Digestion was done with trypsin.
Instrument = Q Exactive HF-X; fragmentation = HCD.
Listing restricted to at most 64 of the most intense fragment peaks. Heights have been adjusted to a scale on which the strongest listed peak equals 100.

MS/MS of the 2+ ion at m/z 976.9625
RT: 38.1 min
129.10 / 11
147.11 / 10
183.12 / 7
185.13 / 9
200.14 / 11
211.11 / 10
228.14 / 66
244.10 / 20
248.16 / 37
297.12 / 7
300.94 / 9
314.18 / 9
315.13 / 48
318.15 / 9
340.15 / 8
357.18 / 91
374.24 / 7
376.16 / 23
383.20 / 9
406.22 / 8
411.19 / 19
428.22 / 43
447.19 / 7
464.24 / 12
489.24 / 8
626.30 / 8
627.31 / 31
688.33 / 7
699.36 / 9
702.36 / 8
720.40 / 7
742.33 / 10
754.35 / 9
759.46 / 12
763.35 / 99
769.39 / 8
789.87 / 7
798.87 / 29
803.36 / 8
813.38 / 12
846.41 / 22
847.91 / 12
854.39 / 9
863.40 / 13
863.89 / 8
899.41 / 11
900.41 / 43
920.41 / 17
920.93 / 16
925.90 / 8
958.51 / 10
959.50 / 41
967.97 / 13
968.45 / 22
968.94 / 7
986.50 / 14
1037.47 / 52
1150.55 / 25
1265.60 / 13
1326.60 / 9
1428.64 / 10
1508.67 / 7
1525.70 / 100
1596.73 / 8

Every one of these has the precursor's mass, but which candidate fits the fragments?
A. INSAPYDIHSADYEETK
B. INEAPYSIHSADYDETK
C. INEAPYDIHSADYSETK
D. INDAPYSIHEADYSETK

Option: C; peptide: INEAPYDIHSADYSETK.

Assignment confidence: 0.99
Ion assignments:
- y1-H2O, 129.10
- y1, 147.11
- a2, 200.14
- b2-NH3, 211.11
- b2, 228.14
- internal NE, 244.10
- y2, 248.16
- internal NEA-H2O, 297.12
- internal NEA, 315.13
- b3-NH3, 340.15
- b3, 357.18
- internal PYD, 376.16
- b4-NH3, 411.19
- b4, 428.22
- internal APYD, 447.19
- y4, 464.24
- internal PYDIH, 626.30
- y5, 627.31
- b6, 688.33
- y6, 742.33
- y13-H2O 2+, 754.35
- y13 2+, 763.35
- y14-H2O 2+, 789.87
- y14 2+, 798.87
- b7, 803.36
- y7, 813.38
- y15-H2O 2+, 854.39
- y15 2+, 863.40
- y8, 900.41
- y16 2+, 920.41
- precursor-H2O 2+, 967.97
- precursor-NH3 2+, 968.45
- y9, 1037.47
- y10, 1150.55
- y11, 1265.60
- b12, 1326.60
- y12, 1428.64
- y13-NH3, 1508.67
- y13, 1525.70
- y14, 1596.73